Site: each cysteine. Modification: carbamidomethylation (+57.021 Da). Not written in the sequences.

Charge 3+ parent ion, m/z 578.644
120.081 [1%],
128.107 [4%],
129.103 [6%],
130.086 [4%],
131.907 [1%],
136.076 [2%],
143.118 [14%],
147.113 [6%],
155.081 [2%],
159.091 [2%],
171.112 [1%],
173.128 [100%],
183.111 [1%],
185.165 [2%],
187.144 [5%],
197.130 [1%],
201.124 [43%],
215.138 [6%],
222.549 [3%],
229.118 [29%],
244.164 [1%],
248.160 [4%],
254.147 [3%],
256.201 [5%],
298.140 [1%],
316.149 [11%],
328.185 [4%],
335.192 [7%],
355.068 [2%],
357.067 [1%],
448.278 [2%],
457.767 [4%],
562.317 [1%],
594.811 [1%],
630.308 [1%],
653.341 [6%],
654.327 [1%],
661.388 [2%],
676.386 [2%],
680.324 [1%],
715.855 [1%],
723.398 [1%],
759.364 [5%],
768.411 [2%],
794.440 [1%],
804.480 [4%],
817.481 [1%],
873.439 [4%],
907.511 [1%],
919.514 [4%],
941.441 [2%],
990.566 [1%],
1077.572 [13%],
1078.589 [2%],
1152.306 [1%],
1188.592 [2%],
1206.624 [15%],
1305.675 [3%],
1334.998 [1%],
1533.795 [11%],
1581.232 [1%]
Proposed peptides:
1. SIDIVESADKVEISTK - 99%
Share of listed intensity explained: 75%; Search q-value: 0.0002; Residues the ladder does not order: S1-I2, S7-A8, V11-E12
Assigned peaks:
120.081 [1%] = ?,
128.107 [4%] = ?,
129.103 [6%] = y1-H2O,
130.086 [4%] = y1-NH3,
131.907 [1%] = ?,
136.076 [2%] = ?,
143.118 [14%] = ?,
147.113 [6%] = y1,
155.081 [2%] = ?,
159.091 [2%] = ?,
171.112 [1%] = ?,
173.128 [100%] = a2,
183.111 [1%] = b2-H2O,
185.165 [2%] = ?,
187.144 [5%] = ?,
197.130 [1%] = ?,
201.124 [43%] = b2,
215.138 [6%] = ?,
222.549 [3%] = ?,
229.118 [29%] = int(ID),
244.164 [1%] = ?,
248.160 [4%] = y2,
254.147 [3%] = ?,
256.201 [5%] = ?,
298.140 [1%] = b3-H2O,
316.149 [11%] = b3,
328.185 [4%] = int(DIV),
335.192 [7%] = y3,
355.068 [2%] = ?,
357.067 [1%] = ?,
448.278 [2%] = y4,
457.767 [4%] = ?,
562.317 [1%] = ?,
594.811 [1%] = y11-H2O++,
630.308 [1%] = ?,
653.341 [6%] = y12++,
654.327 [1%] = ?,
661.388 [2%] = ?,
676.386 [2%] = y6,
680.324 [1%] = ?,
715.855 [1%] = ?,
723.398 [1%] = ?,
759.364 [5%] = ?,
768.411 [2%] = ?,
794.440 [1%] = ?,
804.480 [4%] = y7,
817.481 [1%] = ?,
873.439 [4%] = ?,
907.511 [1%] = ?,
919.514 [4%] = y8,
941.441 [2%] = ?,
990.566 [1%] = ?,
1077.572 [13%] = y10,
1078.589 [2%] = ?,
1152.306 [1%] = ?,
1188.592 [2%] = y11-H2O,
1206.624 [15%] = y11,
1305.675 [3%] = y12,
1334.998 [1%] = ?,
1533.795 [11%] = y14,
1581.232 [1%] = ?

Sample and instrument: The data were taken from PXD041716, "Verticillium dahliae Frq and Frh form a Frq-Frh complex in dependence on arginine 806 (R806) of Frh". Material from Verticillium dahliae JR2 was analysed. Sample details: strain: JR2; material: mycelium; medium: simulated xylem medium; time: 2 days; extract: GFP pull-down eluate. The protein sample was treated with trypsin for digestion. These spectra were measured on Q Exactive HF. Charge deconvolution was applied to those fragments whose charge was readable.